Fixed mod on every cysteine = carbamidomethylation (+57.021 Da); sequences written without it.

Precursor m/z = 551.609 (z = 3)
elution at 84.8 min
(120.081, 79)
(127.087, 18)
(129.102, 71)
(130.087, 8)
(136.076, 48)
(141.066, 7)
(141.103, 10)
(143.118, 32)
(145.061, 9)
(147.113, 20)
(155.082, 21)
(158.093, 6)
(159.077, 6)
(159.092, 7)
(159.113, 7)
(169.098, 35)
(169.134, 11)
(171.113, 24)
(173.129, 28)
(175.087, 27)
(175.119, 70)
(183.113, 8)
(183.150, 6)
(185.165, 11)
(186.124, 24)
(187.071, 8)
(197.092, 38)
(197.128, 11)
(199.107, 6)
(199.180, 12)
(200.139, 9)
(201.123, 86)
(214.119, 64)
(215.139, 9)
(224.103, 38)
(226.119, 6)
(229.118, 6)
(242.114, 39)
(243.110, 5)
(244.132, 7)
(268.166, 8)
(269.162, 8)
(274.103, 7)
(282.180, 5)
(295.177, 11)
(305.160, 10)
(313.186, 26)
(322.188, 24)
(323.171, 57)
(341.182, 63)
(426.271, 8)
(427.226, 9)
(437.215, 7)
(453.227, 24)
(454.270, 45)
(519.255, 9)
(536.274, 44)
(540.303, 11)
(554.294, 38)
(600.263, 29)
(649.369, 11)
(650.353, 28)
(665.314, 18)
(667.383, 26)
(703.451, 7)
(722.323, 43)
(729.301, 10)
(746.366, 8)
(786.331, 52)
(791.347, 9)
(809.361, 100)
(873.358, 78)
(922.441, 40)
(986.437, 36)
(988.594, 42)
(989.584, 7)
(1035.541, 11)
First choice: VNPGSVILSGEM(ox)MFR 95%
PTMs: oxidation on M12; Elemental formula: C71H117N19O22S2; Calculated mass: 1651.8062 Da; Bonds covered: 10 of 14; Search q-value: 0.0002; Protein's organism: Myxococcus xanthus; Neutral mass: 1651.805 Da; Order not fixed by the main ion series: V1-N2, P3-V6
Peak assignments: {"809.361": "y7-CH4SO", "120.081": "imm(F)", "873.358": "y7", "175.119": "y1", "214.119": "b2", "341.182": "internal-PGSV", "786.331": "y6", "454.270": "internal-PGSVI", "922.441": "y8-CH4SO", "242.114": "internal-PGS", "224.103": "internal-PGS-H2O", "554.294": "b6", "197.092": "b2-NH3", "986.437": "y8", "600.263": "y4", "650.353": "b7-NH3", "667.383": "b7", "322.188": "y2", "186.124": "a2", "453.227": "y3", "1035.541": "b11-H2O", "649.369": "b7-H2O", "729.301": "y5", "305.160": "y2-NH3", "274.103": "internal-SGE", "437.215": "b5-H2O", "158.093": "y1-NH3"}

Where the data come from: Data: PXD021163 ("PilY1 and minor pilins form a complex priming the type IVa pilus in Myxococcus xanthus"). organism=Myxococcus xanthus DK 1622. The sample: strain: DK1622 derivative. Peptides were generated by digestion with trypsin. Instrument | Q Exactive.